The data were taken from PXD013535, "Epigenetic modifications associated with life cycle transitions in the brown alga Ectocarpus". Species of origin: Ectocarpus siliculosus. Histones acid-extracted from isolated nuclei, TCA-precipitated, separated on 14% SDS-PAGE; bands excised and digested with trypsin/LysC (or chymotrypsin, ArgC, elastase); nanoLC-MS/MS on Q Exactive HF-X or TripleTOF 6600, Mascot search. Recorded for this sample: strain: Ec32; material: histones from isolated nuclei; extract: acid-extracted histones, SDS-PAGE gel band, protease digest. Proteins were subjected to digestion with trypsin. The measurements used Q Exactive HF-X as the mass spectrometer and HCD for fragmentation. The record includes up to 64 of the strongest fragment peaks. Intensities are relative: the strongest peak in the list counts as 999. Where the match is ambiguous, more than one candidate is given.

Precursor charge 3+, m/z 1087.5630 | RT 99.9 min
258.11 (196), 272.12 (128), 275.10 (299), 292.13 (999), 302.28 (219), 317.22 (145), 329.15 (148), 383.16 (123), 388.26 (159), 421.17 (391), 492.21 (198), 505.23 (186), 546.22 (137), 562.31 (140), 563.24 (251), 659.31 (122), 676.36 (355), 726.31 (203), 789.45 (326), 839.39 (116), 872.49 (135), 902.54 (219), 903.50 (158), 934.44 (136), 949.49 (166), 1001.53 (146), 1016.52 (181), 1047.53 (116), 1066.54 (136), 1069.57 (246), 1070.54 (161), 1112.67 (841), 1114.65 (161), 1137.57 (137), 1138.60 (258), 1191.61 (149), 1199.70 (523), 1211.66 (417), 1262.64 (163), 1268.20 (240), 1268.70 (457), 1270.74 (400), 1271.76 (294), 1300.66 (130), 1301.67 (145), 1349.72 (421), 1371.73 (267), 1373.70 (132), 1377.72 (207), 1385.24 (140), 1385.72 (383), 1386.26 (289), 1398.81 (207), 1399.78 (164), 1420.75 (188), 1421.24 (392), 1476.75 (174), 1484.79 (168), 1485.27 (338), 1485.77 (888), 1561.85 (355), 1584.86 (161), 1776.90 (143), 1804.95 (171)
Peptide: YQEAAYIFDELIDKYQASPLLLNSSAVAK
Probability correct: 0.99
Lower-ranked matches: nothing close
Modifications: none | Elemental formula: C150H230N34O47 | Source protein: Coatomer subunit epsilon (CPC22, D7FXM7) | Species: Ectocarpus siliculosus | Measured neutral mass: 3259.667 Da
Ions assigned: internal QE (258.11) | internal EAA (272.12) | b2-NH3 (275.10) | b2 (292.13) | y3 (317.22) | internal QEA (329.15) | y4 (388.26) | b3 (421.17) | b4 (492.21) | internal IFDE (505.23) | b5-NH3 (546.22) | y6 (562.31) | b5 (563.24) | y7 (676.36) | b6 (726.31) | y8 (789.45) | b7 (839.39) | y9 (902.54) | y11 (1112.67) | y12 (1199.70) | y22++ (1211.66) | y23++ (1268.20) | y23++ isotope (1268.70) | y13 (1270.74) | y24++ (1349.72) | y25++ (1385.24) | y14 (1398.81) | y26++ (1420.75) | y26++ isotope (1421.24) | y27-NH3++ (1476.75) | y27++ (1485.27) | y27++ isotope (1485.77) | y15 (1561.85) | y17 (1804.95)